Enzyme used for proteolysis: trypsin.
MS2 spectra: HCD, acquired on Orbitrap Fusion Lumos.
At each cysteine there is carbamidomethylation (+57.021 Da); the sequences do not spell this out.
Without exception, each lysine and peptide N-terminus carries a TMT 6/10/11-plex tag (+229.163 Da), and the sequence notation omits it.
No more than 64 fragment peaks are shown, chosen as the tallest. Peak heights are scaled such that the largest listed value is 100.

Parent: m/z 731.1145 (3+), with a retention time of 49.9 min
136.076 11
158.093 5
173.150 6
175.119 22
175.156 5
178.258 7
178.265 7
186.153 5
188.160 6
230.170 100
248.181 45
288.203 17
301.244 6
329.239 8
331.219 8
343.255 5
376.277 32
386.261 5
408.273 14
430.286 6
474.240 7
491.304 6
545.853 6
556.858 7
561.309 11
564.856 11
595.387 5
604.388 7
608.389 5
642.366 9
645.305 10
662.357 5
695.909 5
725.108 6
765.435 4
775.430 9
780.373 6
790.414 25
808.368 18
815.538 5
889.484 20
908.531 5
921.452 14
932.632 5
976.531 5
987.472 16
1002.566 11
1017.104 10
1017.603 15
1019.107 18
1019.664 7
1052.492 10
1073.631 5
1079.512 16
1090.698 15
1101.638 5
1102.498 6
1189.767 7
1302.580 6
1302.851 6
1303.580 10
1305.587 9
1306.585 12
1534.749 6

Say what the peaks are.
376.277 y1; 932.632 y4; 1019.664 y5; 1090.698 y6; 545.853 y6++; 1189.767 y7; 595.387 y7++; 1302.851 y8; 331.219 b1; 561.309 b3; 662.357 b4; 790.414 b5; 889.484 b6; 1002.566 b7; 1101.638 b8; 908.531 b13++; 725.108 parent-H2O+++; 230.170 cleaved tag

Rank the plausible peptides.
TTETQVLVASAQKK
How sure: confident
Other possibilities: none close

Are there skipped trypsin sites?
Missed sites: 1, after K13.